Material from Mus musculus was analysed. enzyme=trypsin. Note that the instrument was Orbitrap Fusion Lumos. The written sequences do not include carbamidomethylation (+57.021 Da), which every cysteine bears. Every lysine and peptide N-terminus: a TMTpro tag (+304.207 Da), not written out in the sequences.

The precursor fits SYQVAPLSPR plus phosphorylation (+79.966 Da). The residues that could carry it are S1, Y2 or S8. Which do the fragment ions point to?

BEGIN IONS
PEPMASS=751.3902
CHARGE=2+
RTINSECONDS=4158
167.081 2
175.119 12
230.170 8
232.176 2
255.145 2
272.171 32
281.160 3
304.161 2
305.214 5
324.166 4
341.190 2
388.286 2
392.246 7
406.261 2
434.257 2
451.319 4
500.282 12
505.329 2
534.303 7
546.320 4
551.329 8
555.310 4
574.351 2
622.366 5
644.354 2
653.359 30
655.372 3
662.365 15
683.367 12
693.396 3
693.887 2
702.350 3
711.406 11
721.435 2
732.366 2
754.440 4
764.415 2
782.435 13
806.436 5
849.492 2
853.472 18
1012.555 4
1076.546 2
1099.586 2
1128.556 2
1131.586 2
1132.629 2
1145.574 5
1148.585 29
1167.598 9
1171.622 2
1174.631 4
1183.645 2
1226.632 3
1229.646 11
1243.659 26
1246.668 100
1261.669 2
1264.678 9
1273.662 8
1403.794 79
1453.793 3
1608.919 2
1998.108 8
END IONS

The peptide is SYQVAPLS[+79.9663]PR, with the modification on S8. The site that agrees with b3 at 683.367, b4 at 782.435 and b5 at 853.472 is S8 and not Y2. b3 at 683.367, b4 at 782.435 and b5 at 853.472 can be matched with the modification on S8, but not with it on S1.

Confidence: 99%
Annotated peaks: 175.119: y1; 272.171: y2; 392.246: b1; 555.310: b2; 683.367: b3; 782.435: b4; 853.472: b5; 255.145: y2-NH3; 341.190: y3-H3PO4; 551.329: y5-H3PO4; 622.366: y6-H3PO4; 721.435: y7-H3PO4; 849.492: y8-H3PO4; 1012.555: y9-H3PO4; 1132.629: b8-H3PO4; 655.372: a3; 754.440: a4; 305.214: intact tag